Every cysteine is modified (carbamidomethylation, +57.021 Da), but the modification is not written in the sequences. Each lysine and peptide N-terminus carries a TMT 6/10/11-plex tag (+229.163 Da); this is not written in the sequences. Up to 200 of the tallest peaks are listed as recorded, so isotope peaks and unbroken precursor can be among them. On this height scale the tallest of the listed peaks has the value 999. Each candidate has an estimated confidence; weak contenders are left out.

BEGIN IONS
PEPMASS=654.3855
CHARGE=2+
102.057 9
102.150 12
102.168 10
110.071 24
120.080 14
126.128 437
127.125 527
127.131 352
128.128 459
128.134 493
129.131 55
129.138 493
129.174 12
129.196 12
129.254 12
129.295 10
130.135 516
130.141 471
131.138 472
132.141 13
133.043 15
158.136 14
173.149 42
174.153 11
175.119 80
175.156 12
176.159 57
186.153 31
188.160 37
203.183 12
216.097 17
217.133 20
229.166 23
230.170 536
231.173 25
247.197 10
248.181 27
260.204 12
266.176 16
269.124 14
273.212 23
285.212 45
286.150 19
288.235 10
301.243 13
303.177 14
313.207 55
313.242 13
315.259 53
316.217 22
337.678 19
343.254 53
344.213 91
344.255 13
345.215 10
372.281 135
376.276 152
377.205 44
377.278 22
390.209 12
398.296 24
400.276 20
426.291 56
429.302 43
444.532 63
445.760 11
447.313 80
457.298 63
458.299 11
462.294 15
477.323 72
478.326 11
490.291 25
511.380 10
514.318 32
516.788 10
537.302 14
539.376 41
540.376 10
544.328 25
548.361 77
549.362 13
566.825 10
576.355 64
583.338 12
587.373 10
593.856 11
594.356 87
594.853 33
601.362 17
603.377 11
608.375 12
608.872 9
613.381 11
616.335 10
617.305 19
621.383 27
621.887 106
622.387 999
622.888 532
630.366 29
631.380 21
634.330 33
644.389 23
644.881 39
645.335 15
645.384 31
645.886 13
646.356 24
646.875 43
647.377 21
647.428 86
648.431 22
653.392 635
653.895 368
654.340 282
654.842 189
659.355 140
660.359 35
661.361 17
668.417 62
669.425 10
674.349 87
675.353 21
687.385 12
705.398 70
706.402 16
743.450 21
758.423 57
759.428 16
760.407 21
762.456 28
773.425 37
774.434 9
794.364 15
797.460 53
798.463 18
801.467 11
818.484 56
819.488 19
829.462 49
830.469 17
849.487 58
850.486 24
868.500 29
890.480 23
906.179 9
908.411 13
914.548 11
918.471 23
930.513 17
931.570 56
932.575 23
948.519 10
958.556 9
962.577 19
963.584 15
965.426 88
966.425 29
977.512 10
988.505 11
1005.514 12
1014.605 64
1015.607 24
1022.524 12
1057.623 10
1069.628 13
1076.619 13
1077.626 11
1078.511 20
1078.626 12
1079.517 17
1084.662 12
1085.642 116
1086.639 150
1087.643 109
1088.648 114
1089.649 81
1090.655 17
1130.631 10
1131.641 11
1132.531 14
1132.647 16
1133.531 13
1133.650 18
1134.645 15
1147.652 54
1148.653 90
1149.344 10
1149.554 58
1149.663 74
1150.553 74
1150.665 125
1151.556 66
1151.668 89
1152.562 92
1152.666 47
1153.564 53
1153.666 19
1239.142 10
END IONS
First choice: M(+15.99)IIEEAK - highly likely
PTMs: oxidation on M1
Chemical formula: C52[13C]8H104N10[15N]2O17S
Mass error: -0.6 ppm
Bond coverage: 6 of 6
Protein match: T-complex protein 1 subunit epsilon (Cct5, Q68FQ0)
Position in protein: 393-399
Organism: Rattus norvegicus
Neutral mass: 1306.756 Da
Residues the ladder does not order: none
Interpreted peaks:
  622.39 prec-CH4SO^2+
  230.17 cleaved tag
  622.89 prec-CH4SO^2+ isotope
  127.13 reporter
  130.14 reporter
  128.13 reporter
  129.14 reporter
  131.14 reporter
  130.14 reporter
  128.13 reporter
  126.13 reporter
  127.13 reporter
  376.28 y1
  447.31 y2
  705.40 y4
  576.36 y3
  668.42 b4-CH4SO
  931.57 y6
  818.48 y5
  426.29 b2-CH4SO
  129.13 reporter
  797.46 b5-CH4SO
  377.21 b1
  429.30 y2-H2O
  539.38 b3-CH4SO
  868.50 b6-CH4SO
  490.29 b2
  231.17 cleaved tag isotope
  932.58 y6 isotope
  377.28 y1 isotope
  819.49 y5 isotope
  798.46 b5-CH4SO isotope
  706.40 y4 isotope
  462.29 a2
  132.14 reporter isotope
  687.39 y4-H2O
  603.38 b3
  914.55 y6-NH3
  540.38 b3-CH4SO isotope
  669.43 b4-CH4SO isotope

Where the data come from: Organism of origin: Rattus norvegicus. Cleavage enzyme: trypsin. Acquisition instrument: LTQ Orbitrap Elite.